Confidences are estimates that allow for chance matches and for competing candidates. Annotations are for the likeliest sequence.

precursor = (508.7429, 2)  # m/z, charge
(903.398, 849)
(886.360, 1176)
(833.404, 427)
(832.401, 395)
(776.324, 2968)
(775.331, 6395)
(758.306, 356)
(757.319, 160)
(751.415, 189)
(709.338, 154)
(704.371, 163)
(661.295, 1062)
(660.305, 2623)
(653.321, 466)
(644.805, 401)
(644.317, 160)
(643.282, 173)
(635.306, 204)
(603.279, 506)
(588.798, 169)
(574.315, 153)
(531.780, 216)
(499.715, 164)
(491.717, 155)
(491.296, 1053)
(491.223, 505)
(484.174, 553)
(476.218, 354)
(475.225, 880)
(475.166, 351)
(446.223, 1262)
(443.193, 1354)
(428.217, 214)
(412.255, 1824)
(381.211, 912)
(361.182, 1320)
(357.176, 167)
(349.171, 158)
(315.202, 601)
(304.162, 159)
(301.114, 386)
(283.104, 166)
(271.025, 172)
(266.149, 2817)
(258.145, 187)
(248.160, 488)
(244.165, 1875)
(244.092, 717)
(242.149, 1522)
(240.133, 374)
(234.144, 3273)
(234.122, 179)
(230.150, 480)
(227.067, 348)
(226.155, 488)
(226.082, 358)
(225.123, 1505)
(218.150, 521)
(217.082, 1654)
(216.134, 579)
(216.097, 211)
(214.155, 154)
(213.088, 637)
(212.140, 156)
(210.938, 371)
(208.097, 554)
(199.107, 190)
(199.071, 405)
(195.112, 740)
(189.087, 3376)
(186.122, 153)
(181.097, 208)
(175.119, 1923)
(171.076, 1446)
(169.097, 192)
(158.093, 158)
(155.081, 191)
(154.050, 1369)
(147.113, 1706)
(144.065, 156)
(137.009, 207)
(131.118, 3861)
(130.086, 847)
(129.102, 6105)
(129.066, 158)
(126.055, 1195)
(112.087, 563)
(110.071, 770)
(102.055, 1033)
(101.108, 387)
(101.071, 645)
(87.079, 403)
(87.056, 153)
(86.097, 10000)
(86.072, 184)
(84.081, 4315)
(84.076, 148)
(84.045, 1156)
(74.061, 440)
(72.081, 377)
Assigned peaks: 175.119 y1 +R, 304.162 y2 +E, 361.182 y3 +G, 475.225 y4 +N, 603.279 y5 +Q, 660.305 y6 +G, 775.331 y7 +N[Deamidated], 903.398 y8 +Q, 242.149 b2 +LQ, 357.176 b3 +N[Deamidated], 158.093 y1-NH3, 643.282 y6-NH3, 757.319 y7-H2O, 758.306 y7-NH3, 886.360 y8-NH3, 443.193 y8-H2O^2+, 225.123 b2-NH3, 214.155 a2, 301.114 int. QN[Deamidated]G, 84.045 imm E-H2O, 86.097 imm L/I, 87.056 imm N, 101.071 imm Q, 102.055 imm E, 112.087 imm R-NH3
Peptide call: LQN[Deamidated]GQNGER 99%
Theoretical neutral mass: 1015.4683 Da
Precursor error: +2.9 ppm
Bond coverage: 8 of 8
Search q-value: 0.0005
Measured neutral mass: 1015.471 Da
Stretches of unproven order: none

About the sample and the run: The study's record names Macaca mulatta and Rattus norvegicus. Proteolysis was carried out with trypsin. Spectrometer: Q Exactive.